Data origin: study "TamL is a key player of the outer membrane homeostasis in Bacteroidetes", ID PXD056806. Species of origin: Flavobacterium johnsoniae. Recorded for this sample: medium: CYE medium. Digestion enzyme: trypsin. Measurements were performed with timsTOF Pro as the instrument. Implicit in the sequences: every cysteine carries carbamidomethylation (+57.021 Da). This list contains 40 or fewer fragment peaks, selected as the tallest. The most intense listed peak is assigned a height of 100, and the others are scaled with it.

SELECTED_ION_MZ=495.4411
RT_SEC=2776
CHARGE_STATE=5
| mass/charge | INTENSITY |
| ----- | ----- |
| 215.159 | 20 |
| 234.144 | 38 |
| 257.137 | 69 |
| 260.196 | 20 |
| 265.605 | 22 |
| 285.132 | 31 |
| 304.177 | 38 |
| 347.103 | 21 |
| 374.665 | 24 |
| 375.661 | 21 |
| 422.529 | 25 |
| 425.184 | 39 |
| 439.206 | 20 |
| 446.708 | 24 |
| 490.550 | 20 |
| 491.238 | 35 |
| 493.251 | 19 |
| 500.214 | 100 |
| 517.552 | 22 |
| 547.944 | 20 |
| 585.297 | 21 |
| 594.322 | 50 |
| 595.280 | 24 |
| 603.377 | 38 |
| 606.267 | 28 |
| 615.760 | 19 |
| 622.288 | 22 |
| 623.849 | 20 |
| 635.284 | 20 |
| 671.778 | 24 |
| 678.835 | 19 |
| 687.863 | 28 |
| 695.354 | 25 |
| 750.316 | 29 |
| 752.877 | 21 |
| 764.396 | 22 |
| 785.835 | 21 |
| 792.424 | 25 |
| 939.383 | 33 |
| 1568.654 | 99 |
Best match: HFPGHGDTATDSHHALPTVNFSK
Chance of being right: 90%
Mods: none; Precursor mass error: +4.9 ppm; Matched intensity: 34%; Backbone bonds with an ion: 8 of 22; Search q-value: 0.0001; From protein: beta-N-acetylhexosaminidase (SAMN05444388_102381, A0A1M5J4G6); Position in protein: 219-241; Taxon: Flavobacterium johnsoniae; Neutral mass: 2472.169 Da; Order taken from the database: H1-F2, P3-G4, H5-D7, A9-A15, P17-T18, V19-F21, S22-K23
Annotated peaks:
| m/z | ion |
|---|---|
| 234.144 | y(2) |
| 594.322 | y(5) |
| 792.424 | y(7) |
| 285.132 | b(2) |
| 439.206 | b(4) |
| 374.665 | b(7)^2 |
| 425.184 | b(8)^2 |
| 1568.654 | b(15) |
| 671.778 | b(13)-18^2 |
| 257.137 | a(2) |